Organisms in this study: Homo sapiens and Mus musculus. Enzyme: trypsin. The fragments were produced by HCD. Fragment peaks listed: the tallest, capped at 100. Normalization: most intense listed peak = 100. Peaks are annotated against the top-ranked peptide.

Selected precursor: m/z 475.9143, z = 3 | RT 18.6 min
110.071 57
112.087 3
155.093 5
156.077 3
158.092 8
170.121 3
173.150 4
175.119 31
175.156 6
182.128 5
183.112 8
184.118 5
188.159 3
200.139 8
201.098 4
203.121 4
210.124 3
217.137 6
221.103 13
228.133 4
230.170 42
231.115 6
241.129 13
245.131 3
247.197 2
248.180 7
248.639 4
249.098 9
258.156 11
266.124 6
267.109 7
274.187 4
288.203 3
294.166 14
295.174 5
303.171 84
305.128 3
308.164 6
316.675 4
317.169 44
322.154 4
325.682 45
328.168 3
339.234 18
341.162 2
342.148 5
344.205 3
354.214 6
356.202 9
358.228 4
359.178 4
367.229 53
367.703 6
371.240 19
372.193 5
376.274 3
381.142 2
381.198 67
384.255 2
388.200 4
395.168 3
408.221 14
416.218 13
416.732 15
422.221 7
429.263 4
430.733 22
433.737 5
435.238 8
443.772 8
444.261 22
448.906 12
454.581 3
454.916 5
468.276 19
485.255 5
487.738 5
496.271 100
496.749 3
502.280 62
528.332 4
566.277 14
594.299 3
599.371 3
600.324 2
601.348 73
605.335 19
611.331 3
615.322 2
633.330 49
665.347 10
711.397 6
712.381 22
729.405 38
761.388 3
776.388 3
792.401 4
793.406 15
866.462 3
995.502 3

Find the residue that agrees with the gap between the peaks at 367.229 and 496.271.
Gap: 129.042 | Match: glutamate (E) | Residue mass: 129.043

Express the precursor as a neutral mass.
1424.721 Da. Working: subtract the proton mass 1.00728 from the m/z, then multiply by 3.

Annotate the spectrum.
110.071 immonium H, 112.087 immonium R-NH3, 158.092 y1-NH3, 175.119 y1, 184.118 b1^2+, 200.139 int. QV-CO, 203.121 int. VM-CO, 217.137 int. ML-CO, 228.133 int. QV, 230.170 whole tag, 231.115 int. VM, 245.131 int. ML, 248.639 b2^2+, 249.098 int. EH-H2O, 258.156 y2-CH4SO, 266.124 int. HQ, 267.109 int. EH, 305.128 y2-NH3, 308.164 b3-H2O^2+, 317.169 b3^2+, 322.154 y2, 339.234 a1, 367.229 b1, 371.240 y3-CH4SO, 372.193 b4-H2O^2+, 381.198 b4^2+, 395.168 int. EHQ, 422.221 b5-NH3^2+, 430.733 b5^2+, 435.238 y3, 454.581 precursor-CH4SO^3+, 454.916 precursor-CH4SO^3+ isotope, 468.276 a2, 487.738 b6-NH3^2+, 496.271 b2, 502.280 y4-CH4SO, 566.277 y4, 601.348 y5-CH4SO, 605.335 a3, 615.322 b3-H2O, 633.330 b3, 665.347 y5, 729.405 y6-CH4SO, 761.388 b4, 793.406 y6, 866.462 y7-CH4SO, 995.502 y8-CH4SO

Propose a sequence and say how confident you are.
(tmt)-HEHQVMLM(ox)R
Confidence: secure, 99%

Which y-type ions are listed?
y1, y2, y3, y4, y5 and y6.

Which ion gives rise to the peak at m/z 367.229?
The peak at m/z 367.229 comes from b1, that is, the first residue (H), charge 1+.

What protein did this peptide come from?
Non-POU domain-containing octamer-binding protein (NONO, Q15233, Homo sapiens), residues 305 to 313 (other genes whose proteins hold it: 1).